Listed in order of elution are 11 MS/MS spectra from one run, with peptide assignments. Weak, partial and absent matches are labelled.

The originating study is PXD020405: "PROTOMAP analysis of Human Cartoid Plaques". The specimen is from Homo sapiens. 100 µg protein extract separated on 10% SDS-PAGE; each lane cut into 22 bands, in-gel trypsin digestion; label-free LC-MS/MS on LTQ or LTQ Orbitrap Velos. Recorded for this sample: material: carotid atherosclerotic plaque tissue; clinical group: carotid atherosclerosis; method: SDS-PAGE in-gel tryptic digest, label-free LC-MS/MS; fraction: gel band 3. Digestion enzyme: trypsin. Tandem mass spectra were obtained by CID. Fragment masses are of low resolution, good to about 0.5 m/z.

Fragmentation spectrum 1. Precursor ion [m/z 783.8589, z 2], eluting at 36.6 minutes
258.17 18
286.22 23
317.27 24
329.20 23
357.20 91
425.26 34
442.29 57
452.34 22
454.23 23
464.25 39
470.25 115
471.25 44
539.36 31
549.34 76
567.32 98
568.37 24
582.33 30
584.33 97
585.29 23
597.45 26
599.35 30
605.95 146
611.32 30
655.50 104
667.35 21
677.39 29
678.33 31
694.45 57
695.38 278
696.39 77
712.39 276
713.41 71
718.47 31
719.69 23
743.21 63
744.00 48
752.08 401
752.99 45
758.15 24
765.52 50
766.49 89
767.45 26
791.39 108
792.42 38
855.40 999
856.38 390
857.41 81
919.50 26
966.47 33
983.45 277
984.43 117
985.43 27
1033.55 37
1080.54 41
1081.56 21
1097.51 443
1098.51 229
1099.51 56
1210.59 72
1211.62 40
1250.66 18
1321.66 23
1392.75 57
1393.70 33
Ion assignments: 317.27 is y3 | 611.32 is y5 | 855.40 is y7 | 983.45 is y8 | 1097.51 is y9 | 549.34 is y9^2+ | 1210.59 is y10 | 605.95 is y10^2+ | 655.50 is y11^2+ | 258.17 is b3 | 357.20 is b4 | 470.25 is b5 | 584.33 is b6 | 712.39 is b7 | 1250.66 is b11 | 1321.66 is b12 | 1392.75 is b13 | 966.47 is y8-NH3 | 1080.54 is y9-NH3 | 452.34 is b5-H2O | 567.32 is b6-NH3 | 694.45 is b7-H2O | 695.38 is b7-NH3 | 791.39 is b8-H2O | 329.20 is a4 | 442.29 is a5 | 471.25 is b5 13C | 568.37 is b6-NH3 13C | 585.29 is b6 13C | 696.39 is b7-NH3 13C | 713.41 is b7 13C | 856.38 is y7 13C | 984.43 is y8 13C | 1081.56 is y9-NH3 13C | 1098.51 is y9 13C | 1211.62 is y10 13C | 1393.70 is b13 13C
Sequence: AGEVINQPM(+15.99)M(+31.99)MAAR
Estimated probability: 40%
Other possibilities: AGEVINQPM(+15.99)MM(+31.99)AAR (40%); AGEVINQPMM(+15.99)M(+31.99)AAR (5%)

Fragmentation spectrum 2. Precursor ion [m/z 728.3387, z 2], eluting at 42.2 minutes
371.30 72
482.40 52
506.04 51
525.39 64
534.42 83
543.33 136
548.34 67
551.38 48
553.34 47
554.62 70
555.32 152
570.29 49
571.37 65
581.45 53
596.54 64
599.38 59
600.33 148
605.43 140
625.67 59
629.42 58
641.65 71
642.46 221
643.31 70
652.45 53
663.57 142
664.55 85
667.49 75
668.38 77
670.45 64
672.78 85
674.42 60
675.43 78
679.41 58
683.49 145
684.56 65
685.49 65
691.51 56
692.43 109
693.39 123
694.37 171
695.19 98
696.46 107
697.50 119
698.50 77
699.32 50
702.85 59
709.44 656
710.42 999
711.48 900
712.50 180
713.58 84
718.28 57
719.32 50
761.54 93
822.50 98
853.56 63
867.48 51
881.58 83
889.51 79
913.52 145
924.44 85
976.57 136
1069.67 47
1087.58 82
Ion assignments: 913.52 is y9 | 642.46 is y13^2+ | 543.33 is b6 | 600.33 is b7 | 555.32 is y5-H2O | 525.39 is b6-H2O
Sequence: GDP(+15.99)GTVGP(+15.99)P(+15.99)GP(+15.99)VGER
Estimated probability: 30%

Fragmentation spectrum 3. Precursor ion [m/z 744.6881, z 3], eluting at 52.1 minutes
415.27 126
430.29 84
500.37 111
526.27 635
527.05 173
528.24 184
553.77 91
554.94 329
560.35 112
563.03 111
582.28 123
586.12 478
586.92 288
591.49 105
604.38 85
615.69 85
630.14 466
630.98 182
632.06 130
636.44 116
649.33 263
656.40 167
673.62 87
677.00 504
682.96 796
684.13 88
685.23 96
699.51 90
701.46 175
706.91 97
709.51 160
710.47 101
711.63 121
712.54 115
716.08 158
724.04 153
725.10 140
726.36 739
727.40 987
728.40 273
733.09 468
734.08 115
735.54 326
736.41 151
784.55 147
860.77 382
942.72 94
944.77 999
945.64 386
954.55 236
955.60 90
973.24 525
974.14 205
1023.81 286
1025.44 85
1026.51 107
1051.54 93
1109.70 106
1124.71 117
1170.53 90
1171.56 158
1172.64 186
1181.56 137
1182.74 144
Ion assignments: none made
Sequence: no confident match

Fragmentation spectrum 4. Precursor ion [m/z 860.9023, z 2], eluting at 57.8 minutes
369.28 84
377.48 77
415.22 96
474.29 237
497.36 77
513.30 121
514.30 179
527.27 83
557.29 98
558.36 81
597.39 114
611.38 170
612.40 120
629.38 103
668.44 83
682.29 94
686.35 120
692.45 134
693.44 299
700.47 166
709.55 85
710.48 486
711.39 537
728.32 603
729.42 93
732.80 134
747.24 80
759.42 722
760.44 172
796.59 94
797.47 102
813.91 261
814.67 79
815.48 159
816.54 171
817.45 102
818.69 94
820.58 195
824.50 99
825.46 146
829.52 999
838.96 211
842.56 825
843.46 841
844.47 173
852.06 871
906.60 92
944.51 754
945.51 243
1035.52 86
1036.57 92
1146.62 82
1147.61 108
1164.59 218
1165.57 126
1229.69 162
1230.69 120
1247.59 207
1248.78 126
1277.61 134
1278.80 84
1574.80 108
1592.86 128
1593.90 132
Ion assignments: 377.48 is y3 | 474.29 is y4 | 906.60 is y7 | 1035.52 is y8 | 1164.59 is y9 | 1277.61 is y10 | 1592.86 is y13 | 557.29 is b5 | 686.35 is b6 | 815.48 is b7 | 944.51 is b8 | 1146.62 is b9 | 1247.59 is b10 | 1574.80 is b13 | 668.44 is b6-H2O | 797.47 is b7-H2O | 1229.69 is b10-H2O | 759.42 is y6-H2O or y12-H2O^2+ | 852.06 is prec-H2O^2+ | 945.51 is b8 13C | 1165.57 is y9 13C | 1230.69 is b10-H2O 13C | 1248.78 is b10 13C | 1278.80 is y10 13C | 1593.90 is y13 13C
Sequence: KGEELEEEW(+15.99)TPTEK
Estimated probability: 75%

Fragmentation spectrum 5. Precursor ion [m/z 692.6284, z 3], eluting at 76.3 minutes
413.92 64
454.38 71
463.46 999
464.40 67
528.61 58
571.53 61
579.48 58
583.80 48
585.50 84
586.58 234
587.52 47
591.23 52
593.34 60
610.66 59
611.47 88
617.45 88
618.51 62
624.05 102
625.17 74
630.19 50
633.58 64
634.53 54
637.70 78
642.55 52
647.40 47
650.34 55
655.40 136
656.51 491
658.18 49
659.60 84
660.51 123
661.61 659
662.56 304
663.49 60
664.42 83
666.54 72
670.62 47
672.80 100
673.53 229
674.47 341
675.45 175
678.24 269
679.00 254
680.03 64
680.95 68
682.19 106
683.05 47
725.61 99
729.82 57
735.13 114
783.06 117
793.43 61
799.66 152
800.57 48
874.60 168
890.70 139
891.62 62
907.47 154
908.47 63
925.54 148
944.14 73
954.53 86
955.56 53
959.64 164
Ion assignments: none made
Sequence: no peptide assigned

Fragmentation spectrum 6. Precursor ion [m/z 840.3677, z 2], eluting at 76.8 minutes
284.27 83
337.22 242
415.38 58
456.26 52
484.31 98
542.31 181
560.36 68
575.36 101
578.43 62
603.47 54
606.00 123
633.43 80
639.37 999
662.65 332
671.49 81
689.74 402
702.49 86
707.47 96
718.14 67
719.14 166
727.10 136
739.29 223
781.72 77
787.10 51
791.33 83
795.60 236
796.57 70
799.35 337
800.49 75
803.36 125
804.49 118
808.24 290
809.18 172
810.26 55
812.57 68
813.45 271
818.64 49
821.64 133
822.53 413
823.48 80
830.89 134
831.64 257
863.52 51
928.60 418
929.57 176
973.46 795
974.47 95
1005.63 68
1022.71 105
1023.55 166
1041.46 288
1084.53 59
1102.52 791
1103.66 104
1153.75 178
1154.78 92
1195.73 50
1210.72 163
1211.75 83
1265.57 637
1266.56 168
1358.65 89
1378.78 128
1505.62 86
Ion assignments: 542.31 is y4 | 639.37 is y5 | 799.35 is y6 | 973.46 is y7 | 1102.52 is y8 | 1265.57 is y9 | 633.43 is y9^2+ | 689.74 is y10^2+ | 739.29 is y11^2+ | 415.38 is b4 | 578.43 is b5 | 707.47 is b6 | 1041.46 is b8 | 1195.73 is b10 | 1358.65 is b11 | 1505.62 is b12 | 1084.53 is y8-H2O | 284.27 is b3-H2O | 560.36 is b5-H2O | 863.52 is b7-H2O | 1023.55 is b8-H2O | 831.64 is prec-H2O^2+ | 800.49 is y6 13C | 974.47 is y7 13C | 1103.66 is y8 13C | 1266.56 is y9 13C
Sequence: TTVLYEC(+71.04)C(+57.02)PGYM(+15.99)R
Estimated probability: 60%
Other possibilities: TTVLYEC(+71.04)C(+57.02)P(+15.99)GYMR (30%)

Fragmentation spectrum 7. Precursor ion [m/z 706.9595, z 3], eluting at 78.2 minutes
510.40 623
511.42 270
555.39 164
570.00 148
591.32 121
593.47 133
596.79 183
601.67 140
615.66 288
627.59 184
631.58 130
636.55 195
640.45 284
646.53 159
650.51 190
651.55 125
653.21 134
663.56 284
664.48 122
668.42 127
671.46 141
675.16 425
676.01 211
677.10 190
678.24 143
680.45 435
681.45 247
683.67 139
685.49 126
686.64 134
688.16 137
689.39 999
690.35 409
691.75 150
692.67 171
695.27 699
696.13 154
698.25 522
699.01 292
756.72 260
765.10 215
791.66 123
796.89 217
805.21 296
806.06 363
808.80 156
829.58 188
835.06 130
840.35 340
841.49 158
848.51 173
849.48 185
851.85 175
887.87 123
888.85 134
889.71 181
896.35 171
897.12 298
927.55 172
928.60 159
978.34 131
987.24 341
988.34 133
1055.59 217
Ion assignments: 510.40 is y4 | 680.45 is y6 | 840.35 is y7 | 927.55 is y8 | 636.55 is y11^2+ | 851.85 is y15^2+ | 596.79 is b11^2+ | 640.45 is b12^2+ | 987.24 is b18^2+ | 511.42 is y4 13C | 681.45 is y6 13C | 841.49 is y7 13C
Sequence: EGETC(+57.02)GAE(+14.02)DNDSC(+57.02)GISLYK
Estimated probability: 15%
Other possibilities: E(+14.02)GETC(+57.02)GAEDNDSC(+57.02)GISLYK (5%); EGETC(+57.02)GAED(+14.02)NDSC(+57.02)GISLYK (5%); EGETC(+57.02)GAEDND(+14.02)SC(+57.02)GISLYK (5%)

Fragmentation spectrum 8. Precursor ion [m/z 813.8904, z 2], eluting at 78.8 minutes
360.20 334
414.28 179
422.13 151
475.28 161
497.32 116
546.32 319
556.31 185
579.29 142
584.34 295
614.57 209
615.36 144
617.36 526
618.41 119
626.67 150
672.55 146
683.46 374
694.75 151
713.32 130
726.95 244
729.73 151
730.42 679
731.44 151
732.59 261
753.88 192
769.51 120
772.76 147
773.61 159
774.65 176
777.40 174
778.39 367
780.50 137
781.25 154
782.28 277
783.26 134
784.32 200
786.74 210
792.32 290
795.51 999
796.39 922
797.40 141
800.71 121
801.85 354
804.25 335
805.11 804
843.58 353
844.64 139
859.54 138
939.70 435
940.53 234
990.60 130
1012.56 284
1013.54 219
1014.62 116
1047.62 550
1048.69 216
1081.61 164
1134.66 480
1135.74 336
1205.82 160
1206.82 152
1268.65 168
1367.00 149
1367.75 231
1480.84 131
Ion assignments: 360.20 is y3 | 475.28 is y4 | 546.32 is y5 | 617.36 is y6 | 730.42 is y7 | 843.58 is y8 | 990.60 is y9 | 1047.62 is y10 | 1134.66 is y11 | 1205.82 is y12 | 683.46 is y13^2+ | 422.13 is b3 | 784.32 is b7 | 1081.61 is b10 | 726.95 is y14^2+ or b14^2+ | 805.11 is prec-H2O^2+ | 618.41 is y6 13C | 731.44 is y7 13C | 844.64 is y8 13C | 1048.69 is y10 13C | 1135.74 is y11 13C | 1206.82 is y12 13C
Sequence: C(+71.04)SC(+57.02)ASGFLLAADGKR
Estimated probability: 75%

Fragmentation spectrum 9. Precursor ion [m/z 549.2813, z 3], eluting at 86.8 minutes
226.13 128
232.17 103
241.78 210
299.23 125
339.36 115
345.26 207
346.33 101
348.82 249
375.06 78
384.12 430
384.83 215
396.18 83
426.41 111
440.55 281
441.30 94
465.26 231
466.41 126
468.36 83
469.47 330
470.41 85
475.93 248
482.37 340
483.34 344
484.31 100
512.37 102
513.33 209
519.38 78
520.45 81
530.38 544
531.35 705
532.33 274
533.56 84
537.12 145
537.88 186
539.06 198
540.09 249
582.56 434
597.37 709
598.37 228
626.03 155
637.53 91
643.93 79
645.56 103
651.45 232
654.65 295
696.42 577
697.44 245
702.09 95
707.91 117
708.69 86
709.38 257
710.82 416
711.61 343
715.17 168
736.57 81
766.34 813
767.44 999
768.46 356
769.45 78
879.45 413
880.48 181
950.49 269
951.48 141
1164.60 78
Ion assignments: 232.17 is y2 | 345.26 is y3 | 482.37 is y4 | 241.78 is y4^2+ | 597.37 is y5 | 299.23 is y5^2+ | 696.42 is y6 | 348.82 is y6^2+ | 767.44 is y7 | 469.47 is y9^2+ | 582.56 is y11^2+ | 626.03 is y12^2+ | 654.65 is y13^2+ | 710.82 is y14^2+ | 226.13 is b2 | 396.18 is b4 | 483.34 is b5 | 709.38 is b7 | 766.34 is b8 | 879.45 is b9 | 950.49 is b10 | 475.93 is b10^2+ | 1164.60 is b12 | 651.45 is b13^2+ | 707.91 is b14^2+ | 736.57 is b15^2+ | 645.56 is y13-H2O^2+ | 702.09 is y14-H2O^2+ | 384.12 is b8^2+ or y7^2+ | 440.55 is b9^2+ or y8^2+ | 465.26 is b5-H2O or y4-NH3 | 484.31 is b5 13C | 598.37 is y5 13C | 697.44 is y6 13C | 768.46 is y7 13C | 951.48 is b10 13C
Sequence: QD(-18.01)LGSPEGIAVDHLGR
Estimated probability: 80%

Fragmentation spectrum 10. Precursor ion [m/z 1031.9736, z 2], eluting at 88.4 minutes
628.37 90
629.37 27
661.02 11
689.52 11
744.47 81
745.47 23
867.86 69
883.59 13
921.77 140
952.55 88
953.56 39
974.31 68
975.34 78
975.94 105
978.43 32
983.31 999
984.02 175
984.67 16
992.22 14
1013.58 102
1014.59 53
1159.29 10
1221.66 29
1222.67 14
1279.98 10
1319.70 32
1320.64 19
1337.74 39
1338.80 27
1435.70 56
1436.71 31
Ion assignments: 744.47 is y7 | 1013.58 is y10 | 1435.70 is y14 | 628.37 is b5 | 883.59 is b8 | 1319.70 is b12 | 1337.74 is y14-H3PO4 | 952.55 is b9-H3PO4 | 1221.66 is b12-H3PO4 | 983.31 is prec-H3PO4^2+ | 629.37 is b5 13C | 745.47 is y7 13C | 953.56 is b9-H3PO4 13C | 1014.59 is y10 13C | 1222.67 is b12-H3PO4 13C | 1338.80 is y14-H3PO4 13C | 1436.71 is y14 13C
Sequence: GWLRDPSAS(+79.97)PGDAGEQAIR
Estimated probability: 85%
PTMs: phosphorylation on S9; Molecular formula: C84H132N27O32P; Precursor mass error: +2.8 ppm; Intensity explained: 70%

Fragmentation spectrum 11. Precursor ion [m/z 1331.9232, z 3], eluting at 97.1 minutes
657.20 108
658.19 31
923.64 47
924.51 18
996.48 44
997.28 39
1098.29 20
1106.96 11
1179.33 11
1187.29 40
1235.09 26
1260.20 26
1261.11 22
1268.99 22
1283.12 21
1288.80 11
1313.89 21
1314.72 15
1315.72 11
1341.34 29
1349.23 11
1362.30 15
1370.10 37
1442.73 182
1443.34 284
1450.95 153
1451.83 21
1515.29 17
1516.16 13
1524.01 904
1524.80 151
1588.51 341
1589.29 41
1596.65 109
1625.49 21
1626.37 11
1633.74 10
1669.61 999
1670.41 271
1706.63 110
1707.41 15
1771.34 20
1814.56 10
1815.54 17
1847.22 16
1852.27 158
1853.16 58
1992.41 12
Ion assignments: none made
Sequence: none found